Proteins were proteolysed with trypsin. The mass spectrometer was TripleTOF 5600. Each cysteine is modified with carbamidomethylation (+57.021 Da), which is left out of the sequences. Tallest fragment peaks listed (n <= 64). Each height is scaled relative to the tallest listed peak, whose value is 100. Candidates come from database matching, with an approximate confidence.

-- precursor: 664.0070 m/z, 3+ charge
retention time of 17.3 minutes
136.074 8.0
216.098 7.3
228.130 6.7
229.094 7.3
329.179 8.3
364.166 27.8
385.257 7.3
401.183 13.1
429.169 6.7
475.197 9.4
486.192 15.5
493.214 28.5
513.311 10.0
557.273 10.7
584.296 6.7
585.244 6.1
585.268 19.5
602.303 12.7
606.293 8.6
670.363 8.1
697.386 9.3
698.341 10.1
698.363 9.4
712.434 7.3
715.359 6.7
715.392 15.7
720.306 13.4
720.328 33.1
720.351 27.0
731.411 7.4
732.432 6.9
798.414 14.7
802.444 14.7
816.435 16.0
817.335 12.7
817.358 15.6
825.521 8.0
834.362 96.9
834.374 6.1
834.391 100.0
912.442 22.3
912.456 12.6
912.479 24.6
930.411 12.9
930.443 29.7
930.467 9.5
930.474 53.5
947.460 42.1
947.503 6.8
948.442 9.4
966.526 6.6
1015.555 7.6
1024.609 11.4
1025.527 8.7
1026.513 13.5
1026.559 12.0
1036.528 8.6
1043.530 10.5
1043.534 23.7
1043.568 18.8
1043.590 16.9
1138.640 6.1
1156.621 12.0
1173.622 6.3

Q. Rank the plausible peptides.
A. QPGYGVITNIINGGIECGK 99%

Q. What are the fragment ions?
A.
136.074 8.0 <imm(Y)>
216.098 7.3 <unassigned>
228.130 6.7 <unassigned>
229.094 7.3 <int NGG>
329.179 8.3 <unassigned>
364.166 27.8 <y3>
385.257 7.3 <unassigned>
401.183 13.1 <unassigned>
429.169 6.7 <b4-17>
475.197 9.4 <y4-18>
486.192 15.5 <b5-17>
493.214 28.5 <y4>
513.311 10.0 <unassigned>
557.273 10.7 <unassigned>
584.296 6.7 <unassigned>
585.244 6.1 <unassigned>
585.268 19.5 <b6-17>
602.303 12.7 <b6>
606.293 8.6 <y5>
670.363 8.1 <unassigned>
697.386 9.3 <unassigned>
698.341 10.1 <b7-17>
698.363 9.4 <unassigned>
712.434 7.3 <unassigned>
715.359 6.7 <unassigned>
715.392 15.7 <unassigned>
720.306 13.4 <unassigned>
720.328 33.1 <y7>
720.351 27.0 <unassigned>
731.411 7.4 <unassigned>
732.432 6.9 <unassigned>
798.414 14.7 <b8-18>
802.444 14.7 <unassigned>
816.435 16.0 <b8>
817.335 12.7 <unassigned>
817.358 15.6 <y8-17>
825.521 8.0 <unassigned>
834.362 96.9 <unassigned>
834.374 6.1 <y8>
834.391 100.0 <unassigned>
912.442 22.3 <unassigned>
912.456 12.6 <b9-18>
912.479 24.6 <unassigned>
930.411 12.9 <unassigned>
930.443 29.7 <y9-17>
930.467 9.5 <b9>
930.474 53.5 <unassigned>
947.460 42.1 <y9>
947.503 6.8 <unassigned>
948.442 9.4 <unassigned>
966.526 6.6 <unassigned>
1015.555 7.6 <a10>
1024.609 11.4 <unassigned>
1025.527 8.7 <b10-18>
1026.513 13.5 <b10-17>
1026.559 12.0 <unassigned>
1036.528 8.6 <unassigned>
1043.530 10.5 <y10-17>
1043.534 23.7 <unassigned>
1043.568 18.8 <b10>
1043.590 16.9 <unassigned>
1138.640 6.1 <b11-18>
1156.621 12.0 <b11>
1173.622 6.3 <unassigned>

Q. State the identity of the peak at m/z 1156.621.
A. m/z 1156.621 represents b11, namely the first 11 residues (QPGYGVITNII), charge 1+.

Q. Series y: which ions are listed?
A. y3, y4, y5, y7, y8 and y9.